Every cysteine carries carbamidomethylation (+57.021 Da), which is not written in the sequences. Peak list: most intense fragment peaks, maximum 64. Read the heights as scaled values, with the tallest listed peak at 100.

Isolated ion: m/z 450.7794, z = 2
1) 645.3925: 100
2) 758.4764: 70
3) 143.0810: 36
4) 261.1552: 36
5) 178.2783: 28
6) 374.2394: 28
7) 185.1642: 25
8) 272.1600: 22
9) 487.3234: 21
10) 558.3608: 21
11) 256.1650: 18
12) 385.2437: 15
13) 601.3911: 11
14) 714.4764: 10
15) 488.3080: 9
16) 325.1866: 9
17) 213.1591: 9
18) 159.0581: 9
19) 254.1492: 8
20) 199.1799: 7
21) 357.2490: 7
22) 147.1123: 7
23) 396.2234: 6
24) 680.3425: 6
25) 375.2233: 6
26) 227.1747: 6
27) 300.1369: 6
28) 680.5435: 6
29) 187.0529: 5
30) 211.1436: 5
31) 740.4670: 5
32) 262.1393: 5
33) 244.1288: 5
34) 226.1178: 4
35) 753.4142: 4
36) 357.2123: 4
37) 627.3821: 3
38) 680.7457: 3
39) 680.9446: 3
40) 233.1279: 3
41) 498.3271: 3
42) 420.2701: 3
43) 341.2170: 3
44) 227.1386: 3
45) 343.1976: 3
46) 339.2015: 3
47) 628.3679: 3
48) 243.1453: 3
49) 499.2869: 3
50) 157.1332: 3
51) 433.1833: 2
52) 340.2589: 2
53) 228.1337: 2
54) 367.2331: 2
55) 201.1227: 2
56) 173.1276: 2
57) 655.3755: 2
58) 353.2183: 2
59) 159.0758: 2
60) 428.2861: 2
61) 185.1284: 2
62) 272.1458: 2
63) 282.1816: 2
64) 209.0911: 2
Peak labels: 147.1123: y1 +K; 261.1552: y2 +N; 374.2394: y3 +I; 487.3234: y4 +I; 558.3608: y5 +A; 645.3925: y6 +S; 758.4764: y7 +L; 143.0810: b1 +[Carbamyl]-V; 256.1650: b2 +L; 343.1976: b3 +S; 243.1453: y2-H2O; 244.1288: y2-NH3; 357.2123: y3-NH3; 627.3821: y6-H2O; 628.3679: y6-NH3; 740.4670: y7-H2O; 325.1866: b3-H2O; 396.2234: b4-H2O; 157.1332: internal AI-CO; 159.0758: internal SA; 173.1276: internal LS-CO; 185.1284: internal AI; 199.1799: internal II-CO; 201.1227: internal LS; 227.1747: internal II; 228.1337: internal IN; 254.1492: internal LSA-H2O; 272.1600: internal LSA; 341.2170: internal IIN; 385.2437: internal LSAI
Possible peptides:
- [Carbamyl]-VLSAIINK	very likely, 85%
- anything else	long shot, 15%
Mass error: +0.3 ppm; Bonds covered: 7 of 7

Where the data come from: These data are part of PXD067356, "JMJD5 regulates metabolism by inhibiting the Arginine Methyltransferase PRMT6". Species in the dataset: Homo sapiens and Mus musculus. Sample conditions: genotype: JMJD5 wild type. Digested with trypsin. MS instrument: Orbitrap Fusion Lumos | fragmentation: HCD.